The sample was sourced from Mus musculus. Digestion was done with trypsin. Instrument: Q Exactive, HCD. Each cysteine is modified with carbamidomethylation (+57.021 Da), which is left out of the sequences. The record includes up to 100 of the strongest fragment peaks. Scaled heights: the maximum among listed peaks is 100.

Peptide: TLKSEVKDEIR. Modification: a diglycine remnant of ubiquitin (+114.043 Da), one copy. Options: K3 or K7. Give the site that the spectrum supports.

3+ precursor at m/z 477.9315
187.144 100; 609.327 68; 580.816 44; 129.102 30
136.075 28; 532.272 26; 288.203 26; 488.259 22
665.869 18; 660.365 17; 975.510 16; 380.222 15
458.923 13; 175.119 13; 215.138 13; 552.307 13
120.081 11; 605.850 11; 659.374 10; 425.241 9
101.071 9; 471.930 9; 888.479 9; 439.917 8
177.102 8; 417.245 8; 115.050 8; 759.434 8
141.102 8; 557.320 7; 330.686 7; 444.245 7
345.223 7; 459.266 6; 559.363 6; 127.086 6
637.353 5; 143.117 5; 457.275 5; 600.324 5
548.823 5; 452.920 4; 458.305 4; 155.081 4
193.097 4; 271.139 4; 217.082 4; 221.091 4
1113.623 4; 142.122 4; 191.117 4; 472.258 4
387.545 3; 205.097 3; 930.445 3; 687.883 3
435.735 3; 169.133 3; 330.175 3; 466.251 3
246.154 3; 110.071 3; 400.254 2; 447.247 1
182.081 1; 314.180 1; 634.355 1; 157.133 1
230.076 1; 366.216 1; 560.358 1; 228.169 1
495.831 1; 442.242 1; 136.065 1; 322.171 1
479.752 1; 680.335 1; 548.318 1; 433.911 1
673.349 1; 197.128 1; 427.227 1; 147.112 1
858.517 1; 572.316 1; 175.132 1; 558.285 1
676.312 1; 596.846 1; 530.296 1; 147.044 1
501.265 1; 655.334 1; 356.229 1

Take y8²⁺ at 488.259, y5 at 660.365 and y8 at 975.510: this evidence fits K3 and not K7. Modification site K3, peptide TLK(+114.04)SEVKDEIR.

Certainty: 0.99
Assignments: 175.119 -> y1, 288.203 -> y2, 417.245 -> y3, 532.272 -> y4, 660.365 -> y5, 330.686 -> y5²⁺, 759.434 -> y6, 380.222 -> y6²⁺, 888.479 -> y7, 975.510 -> y8, 488.259 -> y8²⁺, 609.327 -> y9²⁺, 665.869 -> y10²⁺, 444.245 -> y10³⁺, 215.138 -> b2, 457.275 -> b3, 673.349 -> b5, 322.171 -> y5-NH3²⁺, 435.735 -> y7-H2O²⁺, 600.324 -> y9-H2O²⁺, 197.128 -> b2-H2O, 655.334 -> b5-H2O, 187.144 -> a2, 471.930 -> p-H2O³⁺, 472.258 -> p-NH3³⁺, 217.082 -> int(SE), 228.169 -> int(VK), 330.175 -> int(K(+114.04)S), 356.229 -> int(LK(+114.04)), 558.285 -> int(K(+114.04)SEV)